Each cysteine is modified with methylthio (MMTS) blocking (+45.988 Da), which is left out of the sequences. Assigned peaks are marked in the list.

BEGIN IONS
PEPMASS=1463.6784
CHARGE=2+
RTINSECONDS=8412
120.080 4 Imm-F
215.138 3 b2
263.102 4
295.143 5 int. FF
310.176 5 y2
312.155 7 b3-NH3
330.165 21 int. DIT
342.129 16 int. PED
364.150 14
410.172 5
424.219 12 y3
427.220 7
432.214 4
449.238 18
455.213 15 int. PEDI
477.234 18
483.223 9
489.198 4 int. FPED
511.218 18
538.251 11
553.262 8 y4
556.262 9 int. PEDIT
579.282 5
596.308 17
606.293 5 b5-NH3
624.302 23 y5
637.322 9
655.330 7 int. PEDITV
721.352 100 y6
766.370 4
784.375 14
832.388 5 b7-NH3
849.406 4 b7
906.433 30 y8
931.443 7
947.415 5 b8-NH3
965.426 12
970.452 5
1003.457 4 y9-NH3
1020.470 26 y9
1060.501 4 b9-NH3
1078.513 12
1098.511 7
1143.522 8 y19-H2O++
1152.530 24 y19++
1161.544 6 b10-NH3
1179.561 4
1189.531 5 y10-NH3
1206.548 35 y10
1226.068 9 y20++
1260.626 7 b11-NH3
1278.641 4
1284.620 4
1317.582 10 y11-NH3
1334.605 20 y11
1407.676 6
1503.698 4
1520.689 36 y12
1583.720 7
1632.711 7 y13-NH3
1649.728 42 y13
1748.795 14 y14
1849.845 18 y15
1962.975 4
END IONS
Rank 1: ITNFFPEDITVEWQWNGQPAENYK
ID confidence: 0.90
Molecular formula: C136H188N32O41 | Calculated mass: 2925.3610 Da | Precursor mass error: -6.4 ppm | Neutral mass: 2925.342 Da | Cleavage: one end was not made by the enzyme | Residues the ladder does not order: I1-T2, N3-F4, P6-E7, D8-I9, G17-Q18, Y23-K24

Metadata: The enzyme used for digestion was trypsin. Acquisition was done on LTQ Orbitrap Elite.